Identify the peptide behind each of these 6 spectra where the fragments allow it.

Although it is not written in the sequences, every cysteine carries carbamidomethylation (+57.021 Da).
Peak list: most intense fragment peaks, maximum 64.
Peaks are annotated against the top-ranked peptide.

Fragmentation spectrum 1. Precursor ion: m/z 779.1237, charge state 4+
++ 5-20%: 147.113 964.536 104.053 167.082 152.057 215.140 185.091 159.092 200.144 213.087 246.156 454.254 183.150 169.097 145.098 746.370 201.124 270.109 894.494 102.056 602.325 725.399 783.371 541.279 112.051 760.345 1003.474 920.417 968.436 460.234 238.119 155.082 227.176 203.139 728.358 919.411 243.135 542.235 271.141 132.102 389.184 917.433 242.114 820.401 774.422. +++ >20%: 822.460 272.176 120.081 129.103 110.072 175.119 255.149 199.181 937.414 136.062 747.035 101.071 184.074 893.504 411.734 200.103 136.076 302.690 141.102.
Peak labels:
* 822.460 = y8
* 110.072 = H immonium
* 175.119 = y1
* 937.414 = b9
* 101.071 = Q immonium
* 893.504 = y9
* 411.734 = y8^2
* 136.076 = Y immonium
* 964.536 = y10
* 104.053 = M immonium
* 454.254 = y4
* 920.417 = b9-H2O iso1
* 919.411 = b9-H2O
* 271.141 = int AQA
Rank 1: KTM[+15.9949]MDGGSLPS[+79.9663]PTYTATIAQAAPSAIAAHR as its M+2 isotope
Chance of being right: 20%
Alternatives: KTM[+15.9949]MDGGSLPSPTY[+79.9663]TATIAQAAPSAIAAHR as its M+2 isotope (15%); KTMM[+15.9949]DGGSLPSPTYTAT[+79.9663]IAQAAPSAIAAHR as its M+2 isotope (5%); KTM[+15.9949]MDGGSLPSPTYTAT[+79.9663]IAQAAPSAIAAHR as its M+2 isotope (5%)
These differ only in where the modification sits.

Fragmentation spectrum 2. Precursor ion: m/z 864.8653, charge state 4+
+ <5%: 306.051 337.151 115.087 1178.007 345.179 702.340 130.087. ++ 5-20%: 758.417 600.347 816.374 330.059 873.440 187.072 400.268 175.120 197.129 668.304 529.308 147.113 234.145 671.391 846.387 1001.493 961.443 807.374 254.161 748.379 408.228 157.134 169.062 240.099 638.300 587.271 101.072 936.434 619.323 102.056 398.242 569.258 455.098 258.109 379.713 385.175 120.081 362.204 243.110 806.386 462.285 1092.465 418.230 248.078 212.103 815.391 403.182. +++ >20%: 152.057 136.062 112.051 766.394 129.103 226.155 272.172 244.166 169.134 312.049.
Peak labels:
* 272.172 = y2
* 758.417 = y7
* 600.347 = y5
* 873.440 = y8
* 187.072 = b2
* 400.268 = y3
* 175.120 = y1
* 529.308 = y4
* 671.391 = y6
* 1001.493 = y9
* 254.161 = y2-H2O
* 169.062 = b2-H2O
* 240.099 = b3-H2O
* 101.072 = Q immonium
* 102.056 = a1
* 258.109 = b3
* 379.713 = y7^2
* 337.151 = b4-H2O
Rank 1: EGAPVPKPKPTVDEDS[+79.9663]EGS[+79.9663]EDEQDSAAEKPR as its M+2 isotope
Chance of being right: 30%
Alternatives: EGAPVPKPKPT[+79.9663]VDEDS[+79.9663]EGSEDEQDSAAEKPR as its M+2 isotope (30%); EGAPVPKPKPT[+79.9663]VDEDSEGS[+79.9663]EDEQDSAAEKPR as its M+2 isotope (20%); EGAPVPKPKPTVDEDS[+79.9663]EGS[+79.9663]EDEQ[+0.9840]DSAAEKPR as its M+1 isotope (10%)

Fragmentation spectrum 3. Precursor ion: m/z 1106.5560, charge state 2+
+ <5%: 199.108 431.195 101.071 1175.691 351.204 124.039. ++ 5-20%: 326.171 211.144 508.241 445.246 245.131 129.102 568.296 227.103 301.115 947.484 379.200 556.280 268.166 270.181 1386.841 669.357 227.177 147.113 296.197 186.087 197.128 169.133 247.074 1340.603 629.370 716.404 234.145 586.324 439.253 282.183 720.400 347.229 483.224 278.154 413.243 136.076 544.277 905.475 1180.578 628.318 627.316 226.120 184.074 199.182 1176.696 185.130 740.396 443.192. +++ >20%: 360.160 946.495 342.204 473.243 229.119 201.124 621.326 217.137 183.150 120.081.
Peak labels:
* 360.160 = b3
* 946.495 = y8
* 342.204 = int DLL
* 473.243 = b4
* 229.119 = int DL
* 201.124 = int DL-CO
* 621.326 = y5
* 217.137 = a2
* 120.081 = F immonium
* 326.171 = int PEV
* 508.241 = y4
* 445.246 = a4
* 245.131 = b2
* 129.102 = y1-H2O
* 568.296 = int PEVLE
* 227.103 = int PE
* 379.200 = y3
* 227.177 = int LL
* 147.113 = y1
* 247.074 = int MD
* 1340.603 = y11
* 586.324 = b5
* 439.253 = int PEVL
* 720.400 = y6
* 278.154 = y2
* 1180.578 = y10
* 199.182 = int LL-CO
* 185.130 = int LA
* 740.396 = b7-H2O
* 199.108 = int PE-CO
Rank 1: IMDLLATLCSFPEVLETMK as its M+1 isotope
Chance of being right: 99%

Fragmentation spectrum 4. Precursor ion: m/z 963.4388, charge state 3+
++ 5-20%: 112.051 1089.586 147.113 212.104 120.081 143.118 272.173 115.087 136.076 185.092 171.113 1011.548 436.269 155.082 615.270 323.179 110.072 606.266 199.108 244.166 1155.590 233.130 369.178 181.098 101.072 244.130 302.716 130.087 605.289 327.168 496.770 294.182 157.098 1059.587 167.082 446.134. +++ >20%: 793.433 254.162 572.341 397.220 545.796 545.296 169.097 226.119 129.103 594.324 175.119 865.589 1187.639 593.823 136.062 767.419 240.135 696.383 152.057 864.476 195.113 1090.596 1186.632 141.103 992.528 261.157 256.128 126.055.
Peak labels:
* 793.433 = y7
* 254.162 = b2
* 397.220 = y7^2
* 175.119 = y1
* 696.383 = y6
* 864.476 = y8
* 120.081 = F immonium
* 1011.548 = y9
* 436.269 = b4-H3PO4
* 323.179 = b3-H3PO4
* 110.072 = H immonium
* 1155.590 = y11
* 369.178 = int PPSS
* 101.072 = Q immonium
* 605.289 = b5
Rank 1: RPS[+79.9663]IATTS[+79.9663]SSQNLDNGSFAPPSSIHR as its M+1 isotope
Chance of being right: 20%
Alternatives: RPS[+79.9663]IATTSS[+79.9663]SQNLDNGSFAPPSSIHR as its M+1 isotope (15%); RPS[+79.9663]IAT[+79.9663]TSSSQNLDNGSFAPPSSIHR as its M+1 isotope (15%); RPS[+79.9663]IATTSSS[+79.9663]QNLDNGSFAPPSSIHR as its M+1 isotope (15%)
These differ only in where the modification sits.

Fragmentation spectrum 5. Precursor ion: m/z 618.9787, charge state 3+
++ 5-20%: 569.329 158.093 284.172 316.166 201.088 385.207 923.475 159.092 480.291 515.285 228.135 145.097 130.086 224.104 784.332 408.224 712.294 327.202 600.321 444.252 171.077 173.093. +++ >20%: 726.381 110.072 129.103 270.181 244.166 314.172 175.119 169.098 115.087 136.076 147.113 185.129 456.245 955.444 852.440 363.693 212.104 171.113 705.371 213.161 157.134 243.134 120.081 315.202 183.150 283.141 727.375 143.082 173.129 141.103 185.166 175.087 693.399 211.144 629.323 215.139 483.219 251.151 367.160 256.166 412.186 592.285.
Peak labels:
* 726.381 = y7
* 129.103 = y1-H2O
* 244.166 = y2
* 314.172 = int ALE
* 115.087 = a2
* 147.113 = y1
* 456.245 = b5
* 955.444 = y10
* 363.693 = y7^2
* 315.202 = y3
* 283.141 = int PNA
* 143.082 = b2
* 629.323 = y6
* 483.219 = int PNAEA
* 256.166 = b3
* 412.186 = int PNAE
* 569.329 = b6
* 385.207 = b4
* 515.285 = y5
* 130.086 = y1-NH3
* 444.252 = y4
Rank 1: AALEAIASTAGGDPNAEAPK as its M+1 isotope
Chance of being right: 99%

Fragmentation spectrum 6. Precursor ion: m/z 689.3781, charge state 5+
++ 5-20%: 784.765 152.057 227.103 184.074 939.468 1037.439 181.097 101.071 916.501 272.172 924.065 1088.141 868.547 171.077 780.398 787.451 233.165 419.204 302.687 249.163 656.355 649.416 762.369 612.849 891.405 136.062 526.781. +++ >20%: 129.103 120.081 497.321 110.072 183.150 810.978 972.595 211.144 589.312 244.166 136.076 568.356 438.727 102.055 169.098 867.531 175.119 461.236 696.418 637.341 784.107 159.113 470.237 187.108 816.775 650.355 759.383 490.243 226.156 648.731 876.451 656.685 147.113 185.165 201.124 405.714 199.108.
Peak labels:
* 120.081 = F immonium
* 497.321 = y4
* 810.978 = y15^2
* 972.595 = y18^2
* 589.312 = b5
* 568.356 = y5
* 867.531 = y16^2
* 175.119 = y1
* 696.418 = y6
* 759.383 = b7-H3PO4
* 490.243 = b4
* 648.731 = y18^3
* 1037.439 = b9-H2O
* 101.071 = Q immonium
* 272.172 = y2
* 924.065 = y17^2
* 1088.141 = y21^2
* 419.204 = b3
* 249.163 = y4^2
Rank 1: RFDAVTS[+79.9663]PTLVSGSPLITSRPVTVAIQAPKPR as its M+1 isotope
Chance of being right: 70%
Alternatives: RFDAVT[+79.9663]SPTLVSGSPLITSRPVTVAIQAPKPR as its M+1 isotope (15%)
These differ only in where the modification sits.

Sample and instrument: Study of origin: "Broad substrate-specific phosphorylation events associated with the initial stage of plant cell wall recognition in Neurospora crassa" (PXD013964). The sample comes from Neurospora crassa. Protein digestion was performed with trypsin. Spectra from Q Exactive.